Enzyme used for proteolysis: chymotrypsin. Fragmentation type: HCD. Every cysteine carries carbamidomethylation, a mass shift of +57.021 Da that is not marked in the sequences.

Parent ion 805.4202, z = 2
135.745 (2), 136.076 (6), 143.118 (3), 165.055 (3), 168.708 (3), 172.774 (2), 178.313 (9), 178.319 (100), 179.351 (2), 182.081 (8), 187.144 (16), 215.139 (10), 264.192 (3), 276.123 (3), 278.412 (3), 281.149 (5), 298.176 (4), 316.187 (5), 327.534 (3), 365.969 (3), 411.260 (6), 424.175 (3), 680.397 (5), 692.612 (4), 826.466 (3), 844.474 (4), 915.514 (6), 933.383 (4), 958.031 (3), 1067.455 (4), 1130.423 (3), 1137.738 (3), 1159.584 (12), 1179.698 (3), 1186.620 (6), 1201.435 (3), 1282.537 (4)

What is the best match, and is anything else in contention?
TLTISSLQAEDVAVY
Reliability: 0.99

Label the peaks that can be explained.
182.08 y1+ | 281.15 y2+ | 215.14 b2+ | 316.19 b3+ | 844.47 b8+ | 915.51 b9+ | 1159.58 b11+ | 298.18 b3-H2O+ | 411.26 b4-H2O+ | 826.47 b8-H2O+ | 187.14 a2+ | 136.08 Y immonium

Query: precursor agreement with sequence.
m/z (calc) = 805.4196; error = +0.7 ppm.

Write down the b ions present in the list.
b2, b3, b8, b9 and b11.

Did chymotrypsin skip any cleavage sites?
Missed after L2 and L7; count 2.